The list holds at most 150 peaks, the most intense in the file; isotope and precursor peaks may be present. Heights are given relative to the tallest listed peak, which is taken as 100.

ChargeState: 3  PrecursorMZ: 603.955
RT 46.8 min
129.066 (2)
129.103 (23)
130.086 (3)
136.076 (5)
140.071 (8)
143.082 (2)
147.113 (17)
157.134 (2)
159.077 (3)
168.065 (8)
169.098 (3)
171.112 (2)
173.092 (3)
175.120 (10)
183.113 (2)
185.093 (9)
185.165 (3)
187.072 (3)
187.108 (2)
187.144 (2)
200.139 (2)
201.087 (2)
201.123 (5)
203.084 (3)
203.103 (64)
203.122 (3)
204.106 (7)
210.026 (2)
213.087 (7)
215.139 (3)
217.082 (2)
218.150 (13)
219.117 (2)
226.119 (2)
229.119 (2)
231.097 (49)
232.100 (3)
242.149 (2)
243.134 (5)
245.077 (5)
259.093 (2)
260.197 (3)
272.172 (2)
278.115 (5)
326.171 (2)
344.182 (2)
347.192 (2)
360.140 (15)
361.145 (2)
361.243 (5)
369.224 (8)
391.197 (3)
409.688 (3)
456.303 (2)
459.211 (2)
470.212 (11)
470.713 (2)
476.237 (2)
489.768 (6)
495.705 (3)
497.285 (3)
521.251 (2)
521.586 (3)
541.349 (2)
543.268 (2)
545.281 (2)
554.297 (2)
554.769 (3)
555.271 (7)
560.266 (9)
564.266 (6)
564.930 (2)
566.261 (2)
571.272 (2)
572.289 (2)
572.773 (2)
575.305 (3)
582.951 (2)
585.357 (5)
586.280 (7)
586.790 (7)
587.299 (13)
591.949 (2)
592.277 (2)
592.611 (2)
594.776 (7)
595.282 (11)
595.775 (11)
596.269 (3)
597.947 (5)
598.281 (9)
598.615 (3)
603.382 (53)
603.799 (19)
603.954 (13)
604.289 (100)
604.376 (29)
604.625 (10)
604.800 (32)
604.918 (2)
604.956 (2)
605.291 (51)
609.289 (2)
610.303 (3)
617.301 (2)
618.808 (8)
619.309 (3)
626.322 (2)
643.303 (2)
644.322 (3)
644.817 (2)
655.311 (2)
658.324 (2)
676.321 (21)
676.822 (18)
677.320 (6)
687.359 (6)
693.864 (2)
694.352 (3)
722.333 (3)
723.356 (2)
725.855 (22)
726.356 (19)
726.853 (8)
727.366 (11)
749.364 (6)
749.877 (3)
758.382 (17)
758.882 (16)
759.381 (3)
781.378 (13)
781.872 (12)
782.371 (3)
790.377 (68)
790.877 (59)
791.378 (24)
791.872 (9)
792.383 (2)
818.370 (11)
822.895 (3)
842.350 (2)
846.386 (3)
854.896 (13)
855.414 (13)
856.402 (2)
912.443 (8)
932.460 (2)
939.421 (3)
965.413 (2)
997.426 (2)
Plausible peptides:
* TEEVDEEKKM(+15.99)VEEAK (near certain, 99%)
Modified residues: oxidation on M10; Elemental formula: C74H124N18O32S; Share of listed intensity explained: 48%; Backbone bonds with an ion: 13 of 14; Protein match: Tyrosine-protein kinase BAZ1B (BAZ1B, Q9UIG0); Taxon: Homo sapiens
Peak identities: 129.103 -> y1-H2O | 130.086 -> y1-NH3 | 147.113 -> y1 | 173.092 -> int. EA-CO | 200.139 -> y2-H2O | 201.087 -> int. EA | 201.123 -> y2-NH3 | 203.103 -> a2 | 204.106 -> a2 iso1 | 213.087 -> b2-H2O | 217.082 -> int. DE-CO | 218.150 -> y2 | 229.119 -> int. EV | 231.097 -> b2 | 232.100 -> b2 iso1 | 245.077 -> int. DE | 259.093 -> int. EE | 347.192 -> y3 | 360.140 -> b3 | 361.145 -> b3 iso1 | 459.211 -> b4 | 476.237 -> y4 | 489.768 -> y8++ | 545.281 -> y9-H2O++ | 554.297 -> y9++ | 575.305 -> y5 | 597.947 -> p-H2O+++ | 598.281 -> p-NH3+++ | 598.615 -> p-NH3+++ iso1 | 603.954 -> p+++ | 610.303 -> y10-NH3++ | 618.808 -> y10++ | 619.309 -> y10++ iso1 | 644.322 -> y11-CH4SO++ | 676.321 -> y11++ | 676.822 -> y11++ iso1 | 677.320 -> y11++ iso2 | 722.333 -> y6 | 725.855 -> y12++ | 726.356 -> y12++ iso1 | 726.853 -> y12++ iso2 | 758.382 -> y13-CH4SO++ | 758.882 -> y13-CH4SO++ iso1 | 759.381 -> y13-CH4SO++ iso2 | 781.378 -> y13-H2O++ | 790.377 -> y13++ | 790.877 -> y13++ iso1 | 791.378 -> y13++ iso2 | 822.895 -> y14-CH4SO++ | 846.386 -> y14-NH3++ | 854.896 -> y14++

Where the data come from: The sample comes from Homo sapiens. The sample: material: glioblastoma cell line cells. Fragmentation was done with HCD.